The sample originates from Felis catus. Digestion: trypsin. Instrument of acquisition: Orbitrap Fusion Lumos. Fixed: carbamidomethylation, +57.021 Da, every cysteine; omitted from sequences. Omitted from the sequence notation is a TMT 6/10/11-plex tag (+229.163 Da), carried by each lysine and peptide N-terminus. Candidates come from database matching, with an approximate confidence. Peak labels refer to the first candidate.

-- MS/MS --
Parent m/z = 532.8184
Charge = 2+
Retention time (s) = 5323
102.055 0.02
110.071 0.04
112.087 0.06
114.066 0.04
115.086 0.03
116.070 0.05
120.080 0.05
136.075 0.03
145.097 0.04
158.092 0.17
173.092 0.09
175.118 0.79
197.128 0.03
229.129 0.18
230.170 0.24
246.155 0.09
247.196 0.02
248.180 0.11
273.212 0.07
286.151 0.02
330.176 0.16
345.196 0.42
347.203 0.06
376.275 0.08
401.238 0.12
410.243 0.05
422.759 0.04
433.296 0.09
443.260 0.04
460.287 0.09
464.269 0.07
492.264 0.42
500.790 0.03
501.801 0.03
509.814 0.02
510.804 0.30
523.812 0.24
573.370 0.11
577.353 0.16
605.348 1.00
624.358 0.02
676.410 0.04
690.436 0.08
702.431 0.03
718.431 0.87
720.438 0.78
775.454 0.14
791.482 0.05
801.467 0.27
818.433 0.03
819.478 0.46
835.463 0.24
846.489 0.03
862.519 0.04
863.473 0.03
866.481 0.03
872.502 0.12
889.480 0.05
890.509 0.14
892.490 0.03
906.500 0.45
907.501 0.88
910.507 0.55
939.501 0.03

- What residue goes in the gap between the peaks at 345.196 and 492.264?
  A gap of 147.068 fits phenylalanine (F), residue mass 147.068.

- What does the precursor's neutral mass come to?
  1063.622 Da. Working: subtract the proton mass 1.00728 from the m/z, then multiply by 2.

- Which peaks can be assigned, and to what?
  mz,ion
175.118,y1+ +R
246.155,y2+ +A
347.203,y3+ +T
460.287,y4+ +L
573.370,y5+ +L
720.438,y6+ +F
345.196,b1+ +D
492.264,b2+ +F
605.348,b3+ +L
718.431,b4+ +L
819.478,b5+ +T
890.509,b6+ +A
158.092,y1-NH3+
229.129,y2-NH3+
330.176,y3-NH3+
443.260,y4-NH3+
702.431,y6-H2O+
801.467,b5-H2O+
872.502,b6-H2O+
464.269,a2+
577.353,a3+
690.436,a4+
791.482,a5+
862.519,a6+
523.812,parent-H2O++
145.097,int TA-CO
173.092,int TA
112.087,immonium R-NH3
120.080,immonium F
230.170,tag ion

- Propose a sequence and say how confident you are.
  1. DFLLTAR	0.99

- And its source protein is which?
  Large ribosomal subunit protein eL38 (RPL38, A0ABI8A8M0), residues 10 to 16.

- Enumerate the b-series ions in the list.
  b1, b2, b3, b4, b5 and b6.

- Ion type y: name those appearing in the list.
  y1, y2, y3, y4, y5 and y6.

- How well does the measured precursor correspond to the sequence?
  The computed m/z is 532.8187; the error is therefore -0.6 ppm.